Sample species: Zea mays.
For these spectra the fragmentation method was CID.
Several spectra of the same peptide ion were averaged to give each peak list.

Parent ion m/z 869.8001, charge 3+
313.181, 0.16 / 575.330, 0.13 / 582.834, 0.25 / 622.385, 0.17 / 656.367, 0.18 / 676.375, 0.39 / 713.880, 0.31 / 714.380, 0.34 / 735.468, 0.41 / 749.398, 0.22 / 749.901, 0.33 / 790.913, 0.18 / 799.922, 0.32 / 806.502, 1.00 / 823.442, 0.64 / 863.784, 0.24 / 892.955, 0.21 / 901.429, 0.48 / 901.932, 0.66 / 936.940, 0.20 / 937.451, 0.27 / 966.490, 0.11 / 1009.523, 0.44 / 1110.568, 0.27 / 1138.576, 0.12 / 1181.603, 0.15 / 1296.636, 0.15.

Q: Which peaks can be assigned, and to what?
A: b8+ at 806.502, y16++ iso1 at 901.932, y7+ at 823.442, y16++ at 901.429, y8+ at 1009.523, b7+ at 735.468, y6+ at 676.375, b14++ iso1 at 714.380, b15++ iso1 at 749.901, b16++ at 799.922, b14++ at 713.880, y17++ iso1 at 937.451, y9+ at 1110.568, b12++ at 582.834, parent-H2O+++ at 863.784, b15++ at 749.398, b17++ at 892.955, y17++ at 936.940, b13++ at 656.367, b16-H2O++ at 790.913, b6+ at 622.385, b3+ at 313.181, y10+ at 1181.603, y11+ at 1296.636, y5+ at 575.330, b18++ at 966.490

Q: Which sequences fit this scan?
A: PSKPLVLAPGGFFDATWFTELVSK
Certainty: 99%

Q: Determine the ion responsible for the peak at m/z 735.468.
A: At m/z 735.468 the ion is b7+, which denotes the first 7 residues (PSKPLVL), charge 1+.